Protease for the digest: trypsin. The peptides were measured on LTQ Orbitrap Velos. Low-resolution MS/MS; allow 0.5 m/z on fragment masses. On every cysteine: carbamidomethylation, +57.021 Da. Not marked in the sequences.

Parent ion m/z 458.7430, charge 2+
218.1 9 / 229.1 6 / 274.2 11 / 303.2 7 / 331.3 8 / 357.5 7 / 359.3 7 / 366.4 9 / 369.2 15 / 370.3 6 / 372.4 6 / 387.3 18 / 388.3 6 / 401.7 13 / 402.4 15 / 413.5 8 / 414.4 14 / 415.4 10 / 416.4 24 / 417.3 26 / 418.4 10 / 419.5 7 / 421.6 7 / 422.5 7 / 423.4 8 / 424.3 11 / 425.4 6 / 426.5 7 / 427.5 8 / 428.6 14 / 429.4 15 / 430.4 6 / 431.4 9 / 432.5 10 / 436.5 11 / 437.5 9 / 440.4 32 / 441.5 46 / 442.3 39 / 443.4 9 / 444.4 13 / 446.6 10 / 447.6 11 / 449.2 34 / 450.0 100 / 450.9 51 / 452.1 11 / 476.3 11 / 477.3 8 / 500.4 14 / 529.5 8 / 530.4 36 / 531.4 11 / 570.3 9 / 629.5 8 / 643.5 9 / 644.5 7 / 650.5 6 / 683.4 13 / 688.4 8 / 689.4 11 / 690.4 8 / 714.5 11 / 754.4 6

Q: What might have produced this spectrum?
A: SDALLNAGR - 99%

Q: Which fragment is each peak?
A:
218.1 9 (?) / 229.1 6 (?) / 274.2 11 (b3) / 303.2 7 (y3) / 331.3 8 (?) / 357.5 7 (?) / 359.3 7 (a4) / 366.4 9 (?) / 369.2 15 (b4-H2O) / 370.3 6 (?) / 372.4 6 (?) / 387.3 18 (b4) / 388.3 6 (b4 isotope) / 401.7 13 (?) / 402.4 15 (?) / 413.5 8 (?) / 414.4 14 (?) / 415.4 10 (?) / 416.4 24 (?) / 417.3 26 (y4) / 418.4 10 (y4 isotope) / 419.5 7 (?) / 421.6 7 (?) / 422.5 7 (?) / 423.4 8 (?) / 424.3 11 (?) / 425.4 6 (?) / 426.5 7 (?) / 427.5 8 (?) / 428.6 14 (?) / 429.4 15 (?) / 430.4 6 (?) / 431.4 9 (?) / 432.5 10 (?) / 436.5 11 (?) / 437.5 9 (?) / 440.4 32 (?) / 441.5 46 (?) / 442.3 39 (?) / 443.4 9 (?) / 444.4 13 (?) / 446.6 10 (?) / 447.6 11 (?) / 449.2 34 (?) / 450.0 100 (p-H2O++) / 450.9 51 (?) / 452.1 11 (?) / 476.3 11 (?) / 477.3 8 (?) / 500.4 14 (b5) / 529.5 8 (?) / 530.4 36 (y5) / 531.4 11 (y5 isotope) / 570.3 9 (?) / 629.5 8 (?) / 643.5 9 (y6) / 644.5 7 (?) / 650.5 6 (?) / 683.4 13 (?) / 688.4 8 (?) / 689.4 11 (?) / 690.4 8 (?) / 714.5 11 (y7) / 754.4 6 (?)

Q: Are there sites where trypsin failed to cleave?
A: No site was missed.

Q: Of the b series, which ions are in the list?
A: b3, b4 and b5.